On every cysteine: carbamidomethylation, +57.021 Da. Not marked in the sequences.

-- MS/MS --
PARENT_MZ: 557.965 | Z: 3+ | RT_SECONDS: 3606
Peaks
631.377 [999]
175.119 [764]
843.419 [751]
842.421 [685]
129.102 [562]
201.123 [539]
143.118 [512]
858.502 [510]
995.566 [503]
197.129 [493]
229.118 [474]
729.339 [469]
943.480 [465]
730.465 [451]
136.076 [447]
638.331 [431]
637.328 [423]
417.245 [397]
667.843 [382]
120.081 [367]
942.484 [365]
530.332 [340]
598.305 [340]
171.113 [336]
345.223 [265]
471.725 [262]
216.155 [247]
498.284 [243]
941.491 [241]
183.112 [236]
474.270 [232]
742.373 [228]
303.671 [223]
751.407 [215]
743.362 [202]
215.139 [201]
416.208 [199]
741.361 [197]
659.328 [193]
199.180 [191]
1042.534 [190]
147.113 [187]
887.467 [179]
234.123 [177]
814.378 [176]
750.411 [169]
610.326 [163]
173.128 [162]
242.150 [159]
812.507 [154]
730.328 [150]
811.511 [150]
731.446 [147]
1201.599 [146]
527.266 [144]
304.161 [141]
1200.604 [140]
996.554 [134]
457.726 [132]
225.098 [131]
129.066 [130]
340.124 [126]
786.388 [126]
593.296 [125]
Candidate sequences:
1. (pyro)-QLLDSHHQVTIIER (confidence 0.99)
Molecular formula: C73H118N22O23
Explained intensity: 30%
Backbone bonds with an ion: 10 of 13
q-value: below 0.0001
Source protein: Trk system potassium uptake protein TrkA (IGS65_000925, A0AAX1K3D4)
Protein's organism: Streptococcus mutans
Stretches of unproven order: Q1-L3, S5-H6
Ions assigned: {"y1": 175.119, "a2": 197.129, "y2": 304.161, "internal-DSH": 340.124, "y3": 417.245, "b8^2": 471.725, "y8^2": 498.284, "y4": 530.332, "y10^2": 610.326, "y5": 631.377, "y11-17^2": 659.328, "y11^2": 667.843, "a7": 786.388, "b7": 814.378, "y7": 858.502, "y8": 995.566}

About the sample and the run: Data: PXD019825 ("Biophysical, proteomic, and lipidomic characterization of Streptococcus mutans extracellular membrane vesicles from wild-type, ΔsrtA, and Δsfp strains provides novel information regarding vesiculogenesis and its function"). The specimen is from Streptococcus mutans serotype C. Sample details: material: cytoplasmic membrane; medium: Terleckyj defined medium; genotype: wild type. Digest: trypsin. Spectra were acquired on Q Exactive HF.